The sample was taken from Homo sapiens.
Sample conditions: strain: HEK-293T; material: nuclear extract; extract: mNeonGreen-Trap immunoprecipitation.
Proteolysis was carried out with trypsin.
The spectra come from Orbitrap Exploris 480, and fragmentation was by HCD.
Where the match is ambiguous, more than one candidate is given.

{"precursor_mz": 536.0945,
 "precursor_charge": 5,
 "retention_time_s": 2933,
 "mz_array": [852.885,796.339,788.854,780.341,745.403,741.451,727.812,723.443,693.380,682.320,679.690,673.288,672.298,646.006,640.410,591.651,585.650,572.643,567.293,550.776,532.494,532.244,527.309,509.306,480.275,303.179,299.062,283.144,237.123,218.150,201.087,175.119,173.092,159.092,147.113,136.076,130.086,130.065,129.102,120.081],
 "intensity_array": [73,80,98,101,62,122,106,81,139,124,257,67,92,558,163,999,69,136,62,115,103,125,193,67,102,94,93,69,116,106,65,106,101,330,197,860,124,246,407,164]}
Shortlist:
#1 KPTVTLTYGSSRPSIEIYRPPASR	90%
Theoretical neutral mass: 2675.4395 Da
Precursor mass error: -1.3 ppm
Share of listed intensity explained: 49%
Bond coverage: 7 of 23
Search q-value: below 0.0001
Protein match: Zinc finger CCCH domain-containing protein 14 (ZC3H14, Q6PJT7)
Taxon: Homo sapiens
Neutral mass: 2675.436 Da
Matched peaks: imm(Y) = 136.076 | y1+ = 175.119 | y8++ = 480.275 | b5-H2O+ = 509.306 | precursor-H2O^5 = 532.494 | y15+++ = 572.643 | y16+++ = 591.651 | y17+++ = 646.006 | y18+++ = 679.690 | y12++ = 693.380 | b7-H2O+ = 723.443 | b7+ = 741.451